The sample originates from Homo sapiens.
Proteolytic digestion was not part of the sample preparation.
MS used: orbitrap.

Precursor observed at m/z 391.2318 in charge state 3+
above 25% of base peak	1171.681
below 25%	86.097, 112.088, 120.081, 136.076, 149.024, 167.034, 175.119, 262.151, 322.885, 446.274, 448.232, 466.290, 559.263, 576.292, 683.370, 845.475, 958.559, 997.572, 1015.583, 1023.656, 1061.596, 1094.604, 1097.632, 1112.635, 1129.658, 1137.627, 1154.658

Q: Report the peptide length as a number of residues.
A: Peptide length = 9 residues.

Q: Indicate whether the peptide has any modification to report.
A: None to report.

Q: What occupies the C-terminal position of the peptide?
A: The residue is arginine (R).

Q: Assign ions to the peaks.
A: 86.097 -> imm. L/I, 112.088 -> imm. R-17, 175.119 -> y1, 262.151 -> y2, 448.232 -> y3, 466.290 -> b4-17, 559.263 -> y4-17, 576.292 -> y4, 845.475 -> y6, 958.559 -> y7, 997.572 -> b8, 1097.632 -> y8-17, 1171.681 -> parent

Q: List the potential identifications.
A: {"GRIRLQWSR": "99%"}

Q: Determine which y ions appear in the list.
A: y1, y2, y3, y4, y6 and y7.

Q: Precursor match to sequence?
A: The mass error is +0.1 ppm, as the calculated m/z is 391.2317.